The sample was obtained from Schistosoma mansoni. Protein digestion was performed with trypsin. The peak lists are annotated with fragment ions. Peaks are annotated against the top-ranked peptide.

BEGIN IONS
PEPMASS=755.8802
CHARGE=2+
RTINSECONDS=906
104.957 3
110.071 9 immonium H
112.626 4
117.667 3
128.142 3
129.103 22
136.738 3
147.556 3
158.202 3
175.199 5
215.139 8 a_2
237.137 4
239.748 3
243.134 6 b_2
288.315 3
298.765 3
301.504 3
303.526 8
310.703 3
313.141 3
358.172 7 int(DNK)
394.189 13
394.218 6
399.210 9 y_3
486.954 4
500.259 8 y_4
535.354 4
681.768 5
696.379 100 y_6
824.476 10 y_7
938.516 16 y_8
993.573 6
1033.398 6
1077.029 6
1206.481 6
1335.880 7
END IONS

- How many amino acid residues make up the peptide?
  A total of 13 residues.

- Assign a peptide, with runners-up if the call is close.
  IETNDNKPVTHSR [0.90]

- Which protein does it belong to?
  YTH domain-containing protein (G4VB52), residues 672 to 684.

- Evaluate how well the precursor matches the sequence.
  Theoretical m/z = 755.8841, thus error = -5.1 ppm.

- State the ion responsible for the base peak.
  Identity of m/z 696.379: y_6 - the last 6 residues (PVTHSR), charge 1+.

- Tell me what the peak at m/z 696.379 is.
  The peak at m/z 696.379 is y_6: the last 6 residues (PVTHSR), charge 1+.